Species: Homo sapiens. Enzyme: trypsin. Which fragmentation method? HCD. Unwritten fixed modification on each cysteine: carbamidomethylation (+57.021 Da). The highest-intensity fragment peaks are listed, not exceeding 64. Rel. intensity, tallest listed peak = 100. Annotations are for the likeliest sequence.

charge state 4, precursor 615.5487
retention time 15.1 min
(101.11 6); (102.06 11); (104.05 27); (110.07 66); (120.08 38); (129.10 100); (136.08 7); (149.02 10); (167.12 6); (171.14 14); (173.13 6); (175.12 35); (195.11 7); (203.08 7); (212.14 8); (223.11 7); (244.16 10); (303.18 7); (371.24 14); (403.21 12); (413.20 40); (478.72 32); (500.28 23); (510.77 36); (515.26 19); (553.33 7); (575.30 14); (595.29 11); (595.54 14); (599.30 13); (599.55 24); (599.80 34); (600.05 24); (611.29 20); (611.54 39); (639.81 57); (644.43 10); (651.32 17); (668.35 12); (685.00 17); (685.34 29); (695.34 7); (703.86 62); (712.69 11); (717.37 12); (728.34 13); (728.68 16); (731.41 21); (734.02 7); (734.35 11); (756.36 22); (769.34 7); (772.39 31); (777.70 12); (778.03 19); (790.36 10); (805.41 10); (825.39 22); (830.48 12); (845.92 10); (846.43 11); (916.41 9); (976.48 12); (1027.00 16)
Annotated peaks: 101.11 -> a1+, 102.06 -> immonium E, 104.05 -> immonium M, 110.07 -> immonium H, 120.08 -> immonium F, 136.08 -> immonium Y, 175.12 -> y1+, 510.77 -> y8++, 515.26 -> y12+++, 575.30 -> y9++, 599.55 -> p-CH4SO++++, 599.80 -> p-CH4SO++++ isotope, 600.05 -> p-CH4SO++++ 2nd isotope, 611.29 -> p-NH3++++, 611.54 -> p-NH3++++ isotope, 639.81 -> y10++, 651.32 -> y16+++, 685.00 -> y17+++, 685.34 -> y17+++ isotope, 703.86 -> y11++, 717.37 -> y6+, 734.02 -> y18+++, 734.35 -> y18+++ isotope, 769.34 -> b7+, 772.39 -> y12++, 777.70 -> y19+++, 778.03 -> y19+++ isotope, 845.92 -> y13++, 846.43 -> y13++ isotope, 916.41 -> b8+, 976.48 -> y16++, 1027.00 -> y17++
Best hit: KMM(ox)TGGFFHKEEFRPNAPYR, low, 60% or KM(ox)MTGGFFHKEEFRPNAPYR, low, 40%
Too few site-determining ions to place the modification firmly.
Protein match: 4-aminobutyrate aminotransferase, mitochondrial (ABAT, P80404)
Taxon: Homo sapiens
Measured neutral mass: 2458.166 Da